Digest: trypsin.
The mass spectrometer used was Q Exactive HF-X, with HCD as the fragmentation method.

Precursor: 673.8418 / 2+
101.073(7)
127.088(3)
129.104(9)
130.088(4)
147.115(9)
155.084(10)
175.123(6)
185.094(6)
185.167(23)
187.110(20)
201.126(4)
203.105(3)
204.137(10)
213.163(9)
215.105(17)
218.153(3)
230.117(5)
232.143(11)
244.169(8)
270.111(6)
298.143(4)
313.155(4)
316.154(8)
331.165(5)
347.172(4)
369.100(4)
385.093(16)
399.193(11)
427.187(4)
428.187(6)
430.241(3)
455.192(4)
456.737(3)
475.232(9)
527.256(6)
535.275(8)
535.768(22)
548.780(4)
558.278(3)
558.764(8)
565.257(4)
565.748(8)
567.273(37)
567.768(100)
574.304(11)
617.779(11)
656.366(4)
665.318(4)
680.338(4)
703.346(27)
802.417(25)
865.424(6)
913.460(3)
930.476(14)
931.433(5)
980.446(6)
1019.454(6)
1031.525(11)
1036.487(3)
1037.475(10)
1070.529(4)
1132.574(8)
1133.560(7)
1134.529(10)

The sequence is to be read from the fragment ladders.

Precursor: m/z 673.8418; charge: 2+; neutral mass: 1345.669 Da.

y ladder, read from the C-terminal end, beginning with water plus a proton (19.018):
y1 175.123: +156.105 = R
y2 232.143: +57.020 = G
y3 347.172: +115.029 = D
y4 475.232: +128.060 = Q
y5 574.304: +99.072 = V
y6 703.346: +129.042 = E
y7 802.417: +99.071 = V
y8 930.476: +128.059 = Q
y9 1031.525: +101.049 = T
y10 1132.574: +101.049 = T
Step from the final y ion to the whole peptide (MH+): 214.10 = a mass that would fit D + V

b series, read from the N-terminus, beginning at a proton (1.007):
b2 215.105: +214.098 = a mass that would fit D + V
b3 316.154: +101.049 = T

These steps get as far as (214.098 Da)TTQVEVQDGR, leaving the gaps open.

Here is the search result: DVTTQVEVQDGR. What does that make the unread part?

214.098 Da is DV, whose residues add up to 214.095.
Total: 1345.647 Da calculated, 1345.669 Da from the precursor.

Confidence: 99%
Annotation: 175.123 [y(1)]; 232.143 [y(2)]; 347.172 [y(3)]; 475.232 [y(4)]; 574.304 [y(5)]; 703.346 [y(6)]; 802.417 [y(7)]; 930.476 [y(8)]; 1031.525 [y(9)]; 1132.574 [y(10)]; 215.105 [b(2)]; 316.154 [b(3)]; 456.737 [y(8)-H2O++]; 558.278 [y(10)-NH3++]; 298.143 [b(3)-H2O]; 399.193 [b(4)-H2O]; 527.256 [b(5)-H2O]; 187.110 [a(2)]; 313.155 [int(TTQ-H2O)]; 331.165 [int(TTQ)]; 101.073 [immonium Q]